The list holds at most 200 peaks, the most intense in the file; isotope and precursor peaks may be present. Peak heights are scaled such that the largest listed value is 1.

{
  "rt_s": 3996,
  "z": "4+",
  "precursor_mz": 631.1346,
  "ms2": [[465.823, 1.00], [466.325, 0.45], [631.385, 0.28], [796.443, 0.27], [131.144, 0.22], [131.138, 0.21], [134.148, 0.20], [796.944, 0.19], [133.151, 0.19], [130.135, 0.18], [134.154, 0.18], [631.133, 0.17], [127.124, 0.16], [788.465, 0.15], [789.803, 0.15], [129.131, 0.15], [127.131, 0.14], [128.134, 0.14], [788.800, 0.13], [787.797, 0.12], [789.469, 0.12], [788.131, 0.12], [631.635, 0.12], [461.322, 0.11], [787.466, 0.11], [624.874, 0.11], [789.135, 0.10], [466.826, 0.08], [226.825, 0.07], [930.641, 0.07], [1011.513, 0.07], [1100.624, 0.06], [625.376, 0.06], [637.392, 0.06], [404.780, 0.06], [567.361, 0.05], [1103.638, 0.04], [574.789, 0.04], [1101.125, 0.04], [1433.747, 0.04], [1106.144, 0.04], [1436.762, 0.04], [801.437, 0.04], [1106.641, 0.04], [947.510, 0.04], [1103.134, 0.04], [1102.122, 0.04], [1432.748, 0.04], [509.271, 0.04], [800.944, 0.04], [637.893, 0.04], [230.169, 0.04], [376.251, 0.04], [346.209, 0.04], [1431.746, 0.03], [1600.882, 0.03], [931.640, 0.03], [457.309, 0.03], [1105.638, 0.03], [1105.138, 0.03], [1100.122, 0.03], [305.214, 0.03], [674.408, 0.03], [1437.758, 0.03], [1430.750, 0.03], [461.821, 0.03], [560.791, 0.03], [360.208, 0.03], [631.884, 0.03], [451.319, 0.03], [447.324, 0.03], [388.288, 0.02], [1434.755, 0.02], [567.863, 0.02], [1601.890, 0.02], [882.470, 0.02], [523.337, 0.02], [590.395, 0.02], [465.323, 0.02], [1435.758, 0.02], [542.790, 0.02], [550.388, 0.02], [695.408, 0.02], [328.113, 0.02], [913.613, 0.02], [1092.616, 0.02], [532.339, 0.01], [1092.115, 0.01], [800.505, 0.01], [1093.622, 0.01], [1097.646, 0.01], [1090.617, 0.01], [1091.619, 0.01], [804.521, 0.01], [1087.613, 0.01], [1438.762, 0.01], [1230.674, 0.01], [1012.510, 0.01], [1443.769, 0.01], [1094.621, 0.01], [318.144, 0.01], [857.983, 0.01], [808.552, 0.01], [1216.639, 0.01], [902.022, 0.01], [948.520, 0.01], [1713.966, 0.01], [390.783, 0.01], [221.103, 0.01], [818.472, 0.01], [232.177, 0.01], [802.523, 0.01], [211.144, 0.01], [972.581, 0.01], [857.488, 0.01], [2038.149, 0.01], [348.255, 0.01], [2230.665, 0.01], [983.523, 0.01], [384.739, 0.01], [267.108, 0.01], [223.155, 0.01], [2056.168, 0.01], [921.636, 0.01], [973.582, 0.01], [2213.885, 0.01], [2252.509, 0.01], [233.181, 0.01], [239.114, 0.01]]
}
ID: [+304.2071]-AK[+304.2071]LPDDVEDPLIK[+304.2071]R
Confidence: 0.99
Alternative assignments: none
PTMs: a TMTpro tag on the N-terminus, a TMTpro tag on K2 and a TMTpro tag on K13 | Chemical formula: C95[13C]21H196N22[15N]6O32 | Calculated monoisotopic mass: 2520.5097 Da | Precursor mass error: -0.2 ppm | Matched intensity: 67% | Cleavages seen: 8 of 13 | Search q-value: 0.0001 | From protein: Efflux transporter (nolG, Q6MIU0) | Protein positions: 117-130 | Species: Bdellovibrio bacteriovorus | Observed mass: 2520.509 Da | Residues the ladder does not order: P4-D5, P10-R14
Fragment assignments: 930.64 y5, 465.82 y5²⁺, 523.34 y6²⁺ +D, 637.39 y8²⁺ +VE, 1600.88 y11 +PDD, 800.94 y11²⁺, 1713.97 y12 +L, 857.49 y12²⁺, 376.25 b1 +[+304.2071]-A, 808.55 b2 +K[+304.2071], 404.78 b2²⁺, 921.64 b3 +L, 461.32 b3²⁺, 567.36 b5²⁺ +PD, 624.87 b6²⁺ +D, 674.41 b7²⁺ +V, 796.44 b9²⁺ +ED, 590.40 y2-NH3, 913.61 y5-NH3, 457.31 y5-NH3²⁺, 348.26 a1, 631.13 p⁴⁺, 211.14 int. LP, 328.11 int. PDD, 305.21 cleaved tag, 127.12 reporter, 127.13 reporter, 128.13 reporter, 129.13 reporter, 130.14 reporter, 131.14 reporter, 131.14 reporter, 133.15 reporter, 134.15 reporter, 134.15 reporter, 461.82 b3²⁺ iso1, 466.33 y5²⁺ iso1, 466.83 y5²⁺ iso2, 567.86 b5²⁺ iso1, 625.38 b6²⁺ iso1, 631.39 p⁴⁺ iso1, 631.64 p⁴⁺ iso2, 631.88 p⁴⁺ iso3, 637.89 y8²⁺ iso1, 796.94 b9²⁺ iso1, 857.98 y12²⁺ iso1, 931.64 y5 iso1, 1601.89 y11 iso1

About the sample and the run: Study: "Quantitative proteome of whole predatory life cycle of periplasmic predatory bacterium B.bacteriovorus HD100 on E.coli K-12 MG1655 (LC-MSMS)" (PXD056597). Derived from Bdellovibrio bacteriovorus HD100. Experimental condition: strain: HD100 and K-12 MG1655; material: cell pellet; genotype: wild type; medium: Ca/HEPES buffer. Proteins were digested with trypsin. Instrument = Orbitrap Fusion Lumos.